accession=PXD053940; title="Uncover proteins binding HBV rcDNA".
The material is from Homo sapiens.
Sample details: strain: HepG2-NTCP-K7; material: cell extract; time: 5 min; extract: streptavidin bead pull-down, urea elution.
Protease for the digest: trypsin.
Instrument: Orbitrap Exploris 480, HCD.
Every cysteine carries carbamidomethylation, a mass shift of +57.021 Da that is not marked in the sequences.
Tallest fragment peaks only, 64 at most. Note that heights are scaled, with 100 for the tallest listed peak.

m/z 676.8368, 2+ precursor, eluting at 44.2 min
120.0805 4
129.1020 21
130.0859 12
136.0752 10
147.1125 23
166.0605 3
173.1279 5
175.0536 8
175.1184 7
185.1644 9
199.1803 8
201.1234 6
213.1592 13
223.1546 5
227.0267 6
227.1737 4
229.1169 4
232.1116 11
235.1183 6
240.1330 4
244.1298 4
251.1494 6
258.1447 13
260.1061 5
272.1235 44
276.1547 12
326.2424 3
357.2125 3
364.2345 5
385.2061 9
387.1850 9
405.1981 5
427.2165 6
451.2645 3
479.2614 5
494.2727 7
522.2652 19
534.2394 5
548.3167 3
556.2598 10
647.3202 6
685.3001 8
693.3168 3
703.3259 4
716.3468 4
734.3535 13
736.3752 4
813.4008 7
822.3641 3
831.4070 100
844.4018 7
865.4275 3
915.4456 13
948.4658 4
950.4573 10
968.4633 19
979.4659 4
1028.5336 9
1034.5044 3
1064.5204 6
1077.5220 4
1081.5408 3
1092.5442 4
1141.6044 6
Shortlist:
- [Carbamyl]-DLLHPSLEEEK: 0.90
Chemical formula: C58H93N15O22; Precursor error: -2.2 ppm; Share of listed intensity explained: 73%; Bonds covered: 9 of 10; Protein match: Ribosomal protein eS27-like (RPS27L, Q71UM5); Taxon: Homo sapiens; Measured neutral mass: 1351.659 Da; Residues the ladder does not order: D1-L2
Fragment annotation: 831.4070: y7 | 272.1235: b2 | 147.1125: y1 | 129.1020: y1-H2O | 522.2652: b4 | 968.4633: y8 | 258.1447: y2-H2O | 734.3535: y6 | 276.1547: y2 | 130.0859: y1-NH3 | 950.4573: y8-H2O | 556.2598: internal PSLEE | 385.2061: b3 | 387.1850: y3-H2O | 685.3001: internal PSLEEE | 199.1803: internal LL-CO | 813.4008: y7-H2O | 494.2727: a4 | 201.1234: internal SL | 251.1494: internal LH | 427.2165: internal PSLE | 235.1183: internal HP | 647.3202: y5 | 1064.5204: y9-NH3 | 173.1279: internal SL-CO | 405.1981: y3 | 534.2394: y4 | 364.2345: internal LLH | 223.1546: internal LH-CO | 1077.5220: b9 | 227.1737: internal LL | 244.1298: a2 | 948.4658: b8 | 716.3468: y6-H2O | 357.2125: a3 | 1081.5408: y9